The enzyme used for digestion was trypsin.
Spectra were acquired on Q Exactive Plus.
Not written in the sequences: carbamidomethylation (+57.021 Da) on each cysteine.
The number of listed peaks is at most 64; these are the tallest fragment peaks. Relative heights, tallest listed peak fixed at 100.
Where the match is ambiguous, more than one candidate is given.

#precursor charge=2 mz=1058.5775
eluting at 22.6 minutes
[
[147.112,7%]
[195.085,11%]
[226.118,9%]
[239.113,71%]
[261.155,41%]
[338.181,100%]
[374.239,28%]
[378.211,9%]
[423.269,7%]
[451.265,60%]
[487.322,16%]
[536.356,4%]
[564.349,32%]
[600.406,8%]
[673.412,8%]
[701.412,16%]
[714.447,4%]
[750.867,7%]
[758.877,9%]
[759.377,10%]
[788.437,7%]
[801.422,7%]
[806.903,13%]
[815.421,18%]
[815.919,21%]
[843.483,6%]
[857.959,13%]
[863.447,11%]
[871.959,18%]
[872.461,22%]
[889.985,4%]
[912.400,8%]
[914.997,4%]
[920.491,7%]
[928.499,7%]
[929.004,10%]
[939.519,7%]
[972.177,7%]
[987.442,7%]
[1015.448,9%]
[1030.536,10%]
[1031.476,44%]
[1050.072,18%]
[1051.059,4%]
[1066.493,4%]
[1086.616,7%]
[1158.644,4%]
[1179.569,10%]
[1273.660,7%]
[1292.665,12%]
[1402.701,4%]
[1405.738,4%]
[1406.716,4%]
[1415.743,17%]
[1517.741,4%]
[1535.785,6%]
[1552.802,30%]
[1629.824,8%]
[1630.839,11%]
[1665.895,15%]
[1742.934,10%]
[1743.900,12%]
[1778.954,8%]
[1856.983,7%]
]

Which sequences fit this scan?
THVILHSNQKDENLLINK
Chance of being right: 0.99

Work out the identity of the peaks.
147.112 y1 | 261.155 y2 | 374.239 y3 | 487.322 y4 | 600.406 y5 | 714.447 y6 | 843.483 y7 | 1086.616 y9 | 1415.743 y12 | 1552.802 y13 | 1665.895 y14 | 1778.954 y15 | 889.985 y15^2 | 939.519 y16^2 | 239.113 b2 | 338.181 b3 | 451.265 b4 | 564.349 b5 | 701.412 b6 | 788.437 b7 | 1030.536 b9 | 1158.644 b10 | 1273.660 b11 | 1402.701 b12 | 758.877 b13^2 | 1629.824 b14 | 815.421 b14^2 | 871.959 b15^2 | 928.499 b16^2 | 1535.785 y13-NH3 | 806.903 b14-NH3^2 | 863.447 b15-NH3^2 | 423.269 a4 | 536.356 a5 | 673.412 a6 | 1050.072 precursor-NH3^2 | 759.377 b13^2 13C | 815.919 b14^2 13C | 872.461 b15^2 13C | 929.004 b16^2 13C | 1630.839 b14 13C

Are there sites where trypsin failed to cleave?
Yes, 1: after K10.

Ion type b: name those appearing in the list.
b2, b3, b4, b5, b6, b7, b9, b10, b11, b12, b13, b14, b15 and b16.

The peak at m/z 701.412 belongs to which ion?
m/z: 701.412 | Ion: b6 | Description: the first 6 residues (THVILH), charge 1+